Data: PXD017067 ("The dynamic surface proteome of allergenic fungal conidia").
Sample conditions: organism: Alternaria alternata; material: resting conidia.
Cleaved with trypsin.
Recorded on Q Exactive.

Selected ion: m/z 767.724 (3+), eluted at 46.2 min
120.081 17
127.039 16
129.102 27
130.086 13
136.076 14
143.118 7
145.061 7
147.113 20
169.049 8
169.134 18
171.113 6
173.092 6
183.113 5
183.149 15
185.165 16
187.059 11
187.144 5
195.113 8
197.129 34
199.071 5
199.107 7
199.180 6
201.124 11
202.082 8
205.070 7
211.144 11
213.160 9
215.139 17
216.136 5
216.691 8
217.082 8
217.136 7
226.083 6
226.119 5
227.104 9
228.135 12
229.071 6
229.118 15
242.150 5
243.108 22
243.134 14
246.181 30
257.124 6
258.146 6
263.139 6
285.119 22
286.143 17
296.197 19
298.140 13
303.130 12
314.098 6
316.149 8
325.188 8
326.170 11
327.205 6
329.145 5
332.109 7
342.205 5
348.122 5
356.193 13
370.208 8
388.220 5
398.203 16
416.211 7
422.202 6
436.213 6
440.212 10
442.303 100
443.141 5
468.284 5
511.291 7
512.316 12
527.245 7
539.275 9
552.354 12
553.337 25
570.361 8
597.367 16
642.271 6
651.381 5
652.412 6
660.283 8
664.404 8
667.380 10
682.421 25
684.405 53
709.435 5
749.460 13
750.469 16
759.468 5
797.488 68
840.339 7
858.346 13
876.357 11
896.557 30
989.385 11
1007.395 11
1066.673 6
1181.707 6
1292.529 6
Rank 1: SGGTIEDSEMIDGLVLNQPVVK [99%]
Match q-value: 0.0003
Peak labels:
129.102	y(1)-H2O+
130.086	y(1)-NH3+
143.118	internal GL-CO
145.061	b(2)+
147.113	y(1)+
169.134	internal PV-CO
171.113	internal GL
185.165	internal LV-CO
187.144	internal TI-CO
197.129	internal PV
199.071	internal SE-H2O
201.124	internal ID-CO
202.082	b(3)+
213.160	internal LV
215.139	internal TI
217.082	internal SE
226.119	internal QP
228.135	internal LN
229.118	internal ID
243.108	internal NQ
243.134	internal IE
246.181	y(2)+
285.119	b(4)-H2O+
296.197	internal PVV
303.130	b(4)+
314.098	internal EDS-H2O
325.188	internal QPV
327.205	internal VLN
332.109	internal EDS
348.122	internal SEM
356.193	internal LNQ
388.220	a(5)+
398.203	b(5)-H2O+
416.211	b(5)+
442.303	y(4)+
527.245	b(6)-H2O+
553.337	y(5)-NH3+
570.361	y(5)+
642.271	b(7)-H2O+
660.283	b(7)+
667.380	y(6)-NH3+
684.405	y(6)+
797.488	y(7)+
858.346	b(9)-H2O+
876.357	b(9)+
896.557	y(8)+
989.385	b(10)-H2O+
1007.395	b(10)+
1292.529	b(13)+